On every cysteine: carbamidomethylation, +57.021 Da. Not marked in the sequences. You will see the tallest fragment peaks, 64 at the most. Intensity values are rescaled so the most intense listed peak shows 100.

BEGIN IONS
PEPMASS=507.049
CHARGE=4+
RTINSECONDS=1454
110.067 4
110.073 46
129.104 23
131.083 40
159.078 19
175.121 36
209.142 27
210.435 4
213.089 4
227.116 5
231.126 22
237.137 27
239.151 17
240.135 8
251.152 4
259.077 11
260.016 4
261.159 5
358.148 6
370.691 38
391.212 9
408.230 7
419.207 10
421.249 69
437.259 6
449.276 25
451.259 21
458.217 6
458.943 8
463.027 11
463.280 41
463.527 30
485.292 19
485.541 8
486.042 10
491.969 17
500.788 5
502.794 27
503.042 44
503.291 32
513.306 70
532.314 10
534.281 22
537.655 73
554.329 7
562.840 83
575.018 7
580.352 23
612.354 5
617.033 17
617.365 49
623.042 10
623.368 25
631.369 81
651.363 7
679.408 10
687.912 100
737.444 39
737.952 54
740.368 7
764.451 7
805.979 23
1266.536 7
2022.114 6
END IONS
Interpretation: SAQKHVLHVQLNRPNKR
Estimated probability: 0.99
PTMs: none; Bond coverage: 11 of 16; Protein: Delta(3,5)-Delta(2,4)-dienoyl-CoA isomerase, mitochondrial (ECH1, Q13011); Location: 62-78; Protein's organism: Homo sapiens; Measured neutral mass: 2024.167 Da
Annotated peaks: {"y11++": 687.912, "y9++": 562.840, "y10++": 631.369, "y13+++": 537.655, "y8++": 513.306, "y10+++": 421.249, "y12++ 13C": 737.952, "Imm-H": 110.073, "p-NH3++++ 13C": 503.042, "a2": 131.083, "y12++": 737.444, "y1": 175.121, "p-NH3++++ 13C2": 503.291, "internal HV-CO": 209.142, "p-NH3++++": 502.794, "internal HV": 237.137, "a6": 623.368, "y7++": 449.276, "y13++": 805.979, "y14+++": 580.352, "b5-H2O": 534.281, "b8++": 451.259, "y16++++": 485.292, "b2": 159.078, "y12+++": 491.969, "y15+++": 623.042, "y16++++ 13C": 485.541, "y11+++": 458.943, "b7": 764.451, "b6": 651.363, "y9-NH3++": 554.329, "b11-H2O++": 612.354, "b9++": 500.788, "internal LH": 251.152}

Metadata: Biological source: Homo sapiens. The data were collected using HCD fragmentation.